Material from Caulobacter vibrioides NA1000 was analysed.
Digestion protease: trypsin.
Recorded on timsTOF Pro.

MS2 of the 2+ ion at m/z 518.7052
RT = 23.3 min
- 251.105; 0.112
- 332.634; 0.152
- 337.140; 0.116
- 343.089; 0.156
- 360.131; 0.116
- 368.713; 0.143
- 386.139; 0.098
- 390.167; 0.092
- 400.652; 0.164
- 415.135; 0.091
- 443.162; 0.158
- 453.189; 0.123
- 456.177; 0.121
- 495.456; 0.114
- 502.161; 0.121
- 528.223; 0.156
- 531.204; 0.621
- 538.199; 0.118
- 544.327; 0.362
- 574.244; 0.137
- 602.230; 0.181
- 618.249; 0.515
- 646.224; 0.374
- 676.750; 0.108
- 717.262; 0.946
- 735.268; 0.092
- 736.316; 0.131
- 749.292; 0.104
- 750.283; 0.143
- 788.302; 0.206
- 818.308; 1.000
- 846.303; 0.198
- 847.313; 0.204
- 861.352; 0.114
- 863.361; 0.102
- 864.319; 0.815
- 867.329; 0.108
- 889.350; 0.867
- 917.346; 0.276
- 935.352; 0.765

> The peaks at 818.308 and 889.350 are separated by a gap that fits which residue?
The residue matching the gap of 71.042 is alanine (A), residue mass 71.037.

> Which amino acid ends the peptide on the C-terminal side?
Residue: glutamate (E).

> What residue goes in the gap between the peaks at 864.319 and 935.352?
Spacing 71.033 -> alanine (A), residue mass 71.037.

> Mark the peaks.
618.249	y5
749.292	y6 +M
864.319	y7 +D
935.352	y8 +A
818.308	b7
889.350	b8 +A
846.303	y7-H2O
917.346	y8-H2O
538.199	b5-H2O
400.652	b7-H2O²⁺
861.352	a8
531.204	int(DMHF)
847.313	y7-H2O iso1

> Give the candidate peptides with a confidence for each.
{"TADMHFDAE": "99%"}

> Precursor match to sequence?
The computed m/z is 518.7057; the error is therefore -0.9 ppm.